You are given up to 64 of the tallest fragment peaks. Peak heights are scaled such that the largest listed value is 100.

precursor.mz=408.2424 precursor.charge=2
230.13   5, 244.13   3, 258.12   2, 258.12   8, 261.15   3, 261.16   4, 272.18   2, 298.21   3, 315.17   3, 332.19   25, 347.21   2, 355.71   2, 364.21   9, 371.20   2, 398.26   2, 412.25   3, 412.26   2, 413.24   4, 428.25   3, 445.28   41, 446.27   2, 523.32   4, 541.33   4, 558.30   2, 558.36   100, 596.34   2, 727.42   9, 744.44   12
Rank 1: AWLLANK
How sure: 0.99
Mods: none; Theoretical neutral mass: 814.4701 Da; Mass error: +0.2 ppm; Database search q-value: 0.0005; Residues whose order the peaks leave open: A5-K7
Peak labels: 332.19 y3; 445.28 y4; 558.36 y5; 744.44 y6; 258.12 b2; 371.20 b3; 244.13 y2-NH3; 315.17 y3-NH3; 428.25 y4-NH3; 541.33 y5-NH3; 727.42 y6-NH3; 364.21 y6-NH3++; 298.21 internal LLA

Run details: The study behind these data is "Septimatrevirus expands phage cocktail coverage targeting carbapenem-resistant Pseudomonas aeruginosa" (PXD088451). Proteolytic enzyme: trypsin. Spectra were acquired on timsTOF HT.